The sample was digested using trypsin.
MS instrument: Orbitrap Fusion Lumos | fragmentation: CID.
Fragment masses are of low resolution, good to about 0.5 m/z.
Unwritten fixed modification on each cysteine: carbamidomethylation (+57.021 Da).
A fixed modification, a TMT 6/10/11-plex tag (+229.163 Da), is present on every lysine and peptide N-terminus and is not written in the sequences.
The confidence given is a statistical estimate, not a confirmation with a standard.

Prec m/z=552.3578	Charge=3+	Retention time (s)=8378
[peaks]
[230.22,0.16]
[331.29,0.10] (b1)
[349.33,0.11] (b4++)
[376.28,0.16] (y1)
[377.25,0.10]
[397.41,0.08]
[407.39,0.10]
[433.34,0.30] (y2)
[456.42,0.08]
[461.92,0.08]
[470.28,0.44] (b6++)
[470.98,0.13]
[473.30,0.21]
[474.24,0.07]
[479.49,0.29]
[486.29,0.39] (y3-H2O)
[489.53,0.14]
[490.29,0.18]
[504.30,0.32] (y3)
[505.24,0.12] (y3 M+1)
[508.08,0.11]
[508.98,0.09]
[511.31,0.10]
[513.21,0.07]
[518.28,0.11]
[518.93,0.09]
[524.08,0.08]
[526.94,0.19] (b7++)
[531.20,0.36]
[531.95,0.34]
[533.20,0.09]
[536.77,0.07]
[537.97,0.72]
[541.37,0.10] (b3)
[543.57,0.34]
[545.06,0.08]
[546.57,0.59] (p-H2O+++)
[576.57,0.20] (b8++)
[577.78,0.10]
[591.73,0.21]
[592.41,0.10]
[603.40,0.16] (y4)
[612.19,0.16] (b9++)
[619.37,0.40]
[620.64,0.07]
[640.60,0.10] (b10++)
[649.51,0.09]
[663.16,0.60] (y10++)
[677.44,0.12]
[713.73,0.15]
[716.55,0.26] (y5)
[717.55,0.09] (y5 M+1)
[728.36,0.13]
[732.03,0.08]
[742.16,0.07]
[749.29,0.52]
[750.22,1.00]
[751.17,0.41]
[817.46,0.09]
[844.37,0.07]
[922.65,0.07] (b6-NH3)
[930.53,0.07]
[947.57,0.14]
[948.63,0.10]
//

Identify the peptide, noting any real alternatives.
TPIRLELVAGK
Probability correct: 99%

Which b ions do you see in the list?
b1, b3, b4, b6, b7, b8, b9 and b10.

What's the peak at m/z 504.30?
Ion y3 is the peak at m/z 504.30: the last 3 residues (AGK), charge 1+.